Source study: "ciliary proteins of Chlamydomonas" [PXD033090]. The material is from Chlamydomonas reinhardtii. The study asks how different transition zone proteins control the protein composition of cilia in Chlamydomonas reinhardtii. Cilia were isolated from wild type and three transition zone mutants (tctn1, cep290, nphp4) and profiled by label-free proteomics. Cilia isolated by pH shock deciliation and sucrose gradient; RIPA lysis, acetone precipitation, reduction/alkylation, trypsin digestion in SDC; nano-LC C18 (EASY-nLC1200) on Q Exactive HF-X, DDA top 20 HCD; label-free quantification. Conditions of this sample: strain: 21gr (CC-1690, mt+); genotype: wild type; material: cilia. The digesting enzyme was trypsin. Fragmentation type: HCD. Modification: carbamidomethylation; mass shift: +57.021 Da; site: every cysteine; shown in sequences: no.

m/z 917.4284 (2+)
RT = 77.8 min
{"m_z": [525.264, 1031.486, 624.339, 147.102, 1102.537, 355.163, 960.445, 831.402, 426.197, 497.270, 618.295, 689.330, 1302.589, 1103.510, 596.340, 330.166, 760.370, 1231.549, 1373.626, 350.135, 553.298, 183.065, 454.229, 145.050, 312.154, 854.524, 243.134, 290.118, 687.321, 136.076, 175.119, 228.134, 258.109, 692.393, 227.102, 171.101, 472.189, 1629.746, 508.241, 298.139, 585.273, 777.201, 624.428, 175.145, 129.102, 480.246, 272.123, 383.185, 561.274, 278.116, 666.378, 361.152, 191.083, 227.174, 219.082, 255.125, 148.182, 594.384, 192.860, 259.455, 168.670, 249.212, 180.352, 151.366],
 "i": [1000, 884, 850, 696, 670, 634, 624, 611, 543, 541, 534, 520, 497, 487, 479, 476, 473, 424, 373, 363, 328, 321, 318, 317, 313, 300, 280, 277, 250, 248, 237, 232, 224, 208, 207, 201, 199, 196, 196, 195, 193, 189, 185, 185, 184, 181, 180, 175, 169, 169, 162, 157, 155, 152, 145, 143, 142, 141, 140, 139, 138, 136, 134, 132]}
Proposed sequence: LESMAAEAAEAAAGGGGGTGR (prob. 99%)
PTMs: none
Error: +5.4 ppm
Intensity explained: 40%
Cleavages seen: 14 of 20
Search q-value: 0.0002
Taxon: Chlamydomonas reinhardtii
Precursor neutral mass: 1832.842 Da
Stretches of unproven order: L1-E2, G15-G20
Fragment annotation:
175.119	y1
243.134	b2
272.123	int(AAE)
290.118	int(SMA)
312.154	b3-H2O
330.166	b3
361.152	int(SMAA)
561.274	y7
585.273	b6-H2O
618.295	y8
687.321	y17²⁺
689.330	y9
760.370	y10
831.402	y11
960.445	y12
1031.486	y13
1102.537	y14
1231.549	y15
1302.589	y16
1373.626	y17